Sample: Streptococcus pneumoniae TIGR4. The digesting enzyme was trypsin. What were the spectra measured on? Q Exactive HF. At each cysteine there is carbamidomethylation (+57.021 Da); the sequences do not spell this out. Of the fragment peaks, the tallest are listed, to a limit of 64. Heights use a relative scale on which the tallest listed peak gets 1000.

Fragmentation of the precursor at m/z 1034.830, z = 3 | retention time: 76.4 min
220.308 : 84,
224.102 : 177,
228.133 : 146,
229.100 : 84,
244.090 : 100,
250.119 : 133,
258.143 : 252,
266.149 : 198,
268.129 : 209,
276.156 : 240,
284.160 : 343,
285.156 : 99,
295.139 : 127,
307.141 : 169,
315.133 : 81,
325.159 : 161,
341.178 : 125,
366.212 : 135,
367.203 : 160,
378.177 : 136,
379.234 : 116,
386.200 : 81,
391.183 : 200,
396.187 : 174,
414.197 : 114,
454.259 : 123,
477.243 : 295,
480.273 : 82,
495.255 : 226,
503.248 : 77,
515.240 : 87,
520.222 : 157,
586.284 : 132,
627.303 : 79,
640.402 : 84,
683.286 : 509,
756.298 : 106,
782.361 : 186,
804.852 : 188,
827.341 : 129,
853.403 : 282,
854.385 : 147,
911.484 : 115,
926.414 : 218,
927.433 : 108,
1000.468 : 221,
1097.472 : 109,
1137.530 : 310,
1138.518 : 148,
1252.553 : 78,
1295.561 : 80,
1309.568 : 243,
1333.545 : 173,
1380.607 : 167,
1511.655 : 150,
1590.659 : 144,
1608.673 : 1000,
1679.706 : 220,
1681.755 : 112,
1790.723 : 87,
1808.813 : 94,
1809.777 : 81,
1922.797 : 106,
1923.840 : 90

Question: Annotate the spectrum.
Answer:
m/z 276.156: y(2)
m/z 391.183: y(3)
m/z 520.222: y(4)
m/z 683.286: y(5)
m/z 782.361: y(6)
m/z 853.403: y(7)
m/z 1000.468: y(8)
m/z 1137.530: y(9)
m/z 1252.553: y(10)
m/z 1309.568: y(11)
m/z 1380.607: y(12)
m/z 1511.655: y(13)
m/z 1608.673: y(14)
m/z 804.852: y(14)^2+
m/z 1679.706: y(15)
m/z 1808.813: y(16)
m/z 1922.797: y(17)
m/z 1097.472: y(20)^2+
m/z 228.133: b(3)
m/z 258.143: y(2)-H2O
m/z 1590.659: y(14)-H2O
m/z 495.255: b(6)-H2O
m/z 229.100: int(PM)
m/z 266.149: int(PVS-H2O)
m/z 284.160: int(PVS)
m/z 285.156: int(GLN)
m/z 315.133: int(NEA)
m/z 414.197: int(GLNE)

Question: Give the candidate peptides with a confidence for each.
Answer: VAGPSTPVSITGLNEAPMAGDHFAVYEDEK (99%)